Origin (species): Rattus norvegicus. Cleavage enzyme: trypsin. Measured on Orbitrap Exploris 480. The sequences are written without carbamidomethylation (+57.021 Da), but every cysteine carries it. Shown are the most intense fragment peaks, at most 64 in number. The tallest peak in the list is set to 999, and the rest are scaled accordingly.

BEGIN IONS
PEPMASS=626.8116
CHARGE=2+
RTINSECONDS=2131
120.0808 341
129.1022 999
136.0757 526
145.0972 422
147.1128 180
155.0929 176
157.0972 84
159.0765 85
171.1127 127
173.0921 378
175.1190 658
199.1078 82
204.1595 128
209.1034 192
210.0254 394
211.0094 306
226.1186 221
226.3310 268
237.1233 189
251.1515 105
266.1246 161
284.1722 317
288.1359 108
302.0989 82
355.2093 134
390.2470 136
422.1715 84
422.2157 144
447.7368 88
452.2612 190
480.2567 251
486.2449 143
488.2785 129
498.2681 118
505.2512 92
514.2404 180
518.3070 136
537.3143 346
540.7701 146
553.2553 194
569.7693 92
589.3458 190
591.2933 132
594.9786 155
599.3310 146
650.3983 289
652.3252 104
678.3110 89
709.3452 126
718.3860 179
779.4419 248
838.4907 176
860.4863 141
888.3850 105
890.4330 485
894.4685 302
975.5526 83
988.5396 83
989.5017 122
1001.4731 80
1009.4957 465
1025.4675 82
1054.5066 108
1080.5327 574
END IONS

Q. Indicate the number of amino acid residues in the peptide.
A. 11 residues in total.

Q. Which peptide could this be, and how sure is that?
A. ATADDELSFKR (confidence 99%)

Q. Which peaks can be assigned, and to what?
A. 175.1190 y1 | 537.3143 y4 | 650.3983 y5 | 779.4419 y6 | 894.4685 y7 | 447.7368 y7²⁺ | 1009.4957 y8 | 505.2512 y8²⁺ | 1080.5327 y9 | 540.7701 y9²⁺ | 591.2933 y10²⁺ | 173.0921 b2 | 226.1186 b3-H2O | 145.0972 a2 | 302.0989 internal-ADD | 120.0808 imm(F)
Looks chimeric with: HQGVMVGMGQKDSYVGDEAQSKR/4 at m/z 627.55, with 266.1246 b2 | 390.2470 y3 | 422.2157 b4 | 518.3070 y4 | 553.2553 b5 | 589.3458 y5 | 652.3252 b6 | 709.3452 b7 | 718.3860 y6 | 890.4330 y8 | 989.5017 y9 | 1025.4675 b10